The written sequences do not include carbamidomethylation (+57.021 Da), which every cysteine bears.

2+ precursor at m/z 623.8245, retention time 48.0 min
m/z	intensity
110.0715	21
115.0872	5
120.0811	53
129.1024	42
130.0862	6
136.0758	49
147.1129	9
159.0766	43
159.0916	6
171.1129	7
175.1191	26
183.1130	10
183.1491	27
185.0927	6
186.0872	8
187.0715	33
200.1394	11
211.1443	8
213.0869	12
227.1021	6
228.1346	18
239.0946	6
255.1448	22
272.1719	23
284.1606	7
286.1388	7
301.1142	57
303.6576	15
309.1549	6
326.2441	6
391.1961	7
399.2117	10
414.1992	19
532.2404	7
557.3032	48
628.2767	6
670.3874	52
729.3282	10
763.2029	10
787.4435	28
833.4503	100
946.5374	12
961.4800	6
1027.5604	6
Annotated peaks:
- y7, 833.4503
- b3, 301.1142
- y6, 670.3874
- immonium Y, 136.0758
- y5, 557.3032
- a2, 159.0766
- b2, 187.0715
- int. LP-CO, 183.1491
- y1, 175.1191
- y2, 272.1719
- y2-NH3, 255.1448
- b4, 414.1992
- int. NL, 228.1346
- y8, 946.5374
- int. NL-CO, 200.1394
- int. LP, 211.1443
- int. AN, 186.0872
- int. GL, 171.1129
- int. IS[Formyl]G, 286.1388
- int. NLY, 391.1961
Candidate: DANLYIS[Formyl]GLPR
Est. probability: 85%
Mods: formylation on S7; Elemental formula: C55H87N15O18; Theoretical neutral mass: 1245.6354 Da; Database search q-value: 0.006; Organism: Homo sapiens; Neutral mass: 1245.634 Da

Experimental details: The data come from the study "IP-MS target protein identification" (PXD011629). Monoclonal antibodies were used to immunoprecipitate their target proteins from cell culture extracts, maize or zebrafish tissue lysates. The specific bands, identified by comparison with a negative antibody control on SDS-PAGE and Western blot, were excised and analysed by LC-MS/MS to identify the antigen. Recorded for this sample: material: SDS-PAGE gel band of immunoprecipitate; treatment: immunoprecipitation with monoclonal antibody; extract: antibody pull-down, in-gel digest. Digestion: trypsin. Fragment ions were generated by HCD.